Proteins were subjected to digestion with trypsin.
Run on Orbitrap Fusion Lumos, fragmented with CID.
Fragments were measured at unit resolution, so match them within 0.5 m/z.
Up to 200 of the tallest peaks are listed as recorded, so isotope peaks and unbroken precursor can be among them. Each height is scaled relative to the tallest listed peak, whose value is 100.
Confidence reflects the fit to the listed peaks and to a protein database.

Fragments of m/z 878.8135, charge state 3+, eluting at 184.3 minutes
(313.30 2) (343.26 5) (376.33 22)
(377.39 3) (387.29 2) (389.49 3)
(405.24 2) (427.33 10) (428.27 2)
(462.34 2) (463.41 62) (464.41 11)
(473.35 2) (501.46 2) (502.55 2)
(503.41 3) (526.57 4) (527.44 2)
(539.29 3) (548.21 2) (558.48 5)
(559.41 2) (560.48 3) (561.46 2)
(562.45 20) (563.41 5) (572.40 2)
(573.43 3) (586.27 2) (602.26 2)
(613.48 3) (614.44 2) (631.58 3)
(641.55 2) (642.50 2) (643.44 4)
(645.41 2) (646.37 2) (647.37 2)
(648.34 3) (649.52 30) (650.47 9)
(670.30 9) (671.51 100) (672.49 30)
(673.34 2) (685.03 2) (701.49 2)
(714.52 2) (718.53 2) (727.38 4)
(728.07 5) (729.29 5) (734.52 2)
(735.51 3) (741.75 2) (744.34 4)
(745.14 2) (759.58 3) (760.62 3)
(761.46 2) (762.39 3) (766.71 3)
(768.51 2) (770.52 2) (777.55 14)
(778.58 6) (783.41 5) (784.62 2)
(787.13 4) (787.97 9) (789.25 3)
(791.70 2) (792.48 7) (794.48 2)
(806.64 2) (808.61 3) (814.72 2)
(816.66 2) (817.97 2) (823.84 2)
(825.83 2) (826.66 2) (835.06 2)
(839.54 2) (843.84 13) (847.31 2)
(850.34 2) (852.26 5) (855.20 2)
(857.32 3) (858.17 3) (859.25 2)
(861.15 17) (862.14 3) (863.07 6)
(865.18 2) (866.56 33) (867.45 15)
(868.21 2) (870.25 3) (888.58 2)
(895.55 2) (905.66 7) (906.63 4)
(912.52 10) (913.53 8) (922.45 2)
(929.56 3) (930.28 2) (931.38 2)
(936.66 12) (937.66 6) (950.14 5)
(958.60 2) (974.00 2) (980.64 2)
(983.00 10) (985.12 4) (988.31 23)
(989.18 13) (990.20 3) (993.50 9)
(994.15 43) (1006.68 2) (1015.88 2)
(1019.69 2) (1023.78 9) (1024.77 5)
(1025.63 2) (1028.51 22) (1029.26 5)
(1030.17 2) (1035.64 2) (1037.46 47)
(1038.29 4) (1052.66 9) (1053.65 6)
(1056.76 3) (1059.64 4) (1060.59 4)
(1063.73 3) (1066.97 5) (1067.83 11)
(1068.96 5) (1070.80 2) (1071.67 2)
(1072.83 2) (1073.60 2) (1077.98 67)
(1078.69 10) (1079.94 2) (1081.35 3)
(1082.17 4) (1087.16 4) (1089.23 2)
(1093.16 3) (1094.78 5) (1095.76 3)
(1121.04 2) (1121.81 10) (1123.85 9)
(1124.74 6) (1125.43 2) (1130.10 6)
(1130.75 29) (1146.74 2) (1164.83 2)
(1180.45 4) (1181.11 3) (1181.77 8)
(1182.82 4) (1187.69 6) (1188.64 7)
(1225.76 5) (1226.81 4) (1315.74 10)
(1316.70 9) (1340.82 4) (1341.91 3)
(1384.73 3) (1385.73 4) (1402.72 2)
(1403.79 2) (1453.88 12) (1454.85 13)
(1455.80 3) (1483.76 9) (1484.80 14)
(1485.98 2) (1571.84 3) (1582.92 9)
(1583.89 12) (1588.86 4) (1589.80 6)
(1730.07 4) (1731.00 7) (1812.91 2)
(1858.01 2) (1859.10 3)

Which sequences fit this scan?
[+229.1629]-ISQIPPASAMDIEFQQSVSK[+229.1629]
Estimated confidence: very high, 99%
Other contenders: nothing close

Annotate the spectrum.
343.26 b1, 376.33 y1, 377.39 y1 M+1, 463.41 y2, 464.41 y2 M+1, 558.48 b3, 559.41 b3 M+1, 562.45 y3, 563.41 y3 M+1, 649.52 y4, 650.47 y4 M+1, 671.51 b4, 672.49 b4 M+1, 759.58 y5-H2O, 777.55 y5, 778.58 y5 M+1, 806.64 y12^2, 888.58 y6-NH3, 905.66 y6, 906.63 y6 M+1, 936.66 b7, 937.66 b7 M+1, 983.00 y16^2, 993.50 b16^2, 1023.78 b8, 1024.77 b8 M+1, 1037.46 b17^2, 1052.66 y7, 1053.65 y7 M+1, 1077.98 b18-H2O^2, 1181.77 y8, 1182.82 y8 M+1, 1225.76 b10, 1226.81 b10 M+1, 1340.82 b11, 1341.91 b11 M+1, 1453.88 b12, 1454.85 b12 M+1, 1582.92 b13, 1730.07 b14, 1858.01 b15

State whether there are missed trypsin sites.
Zero.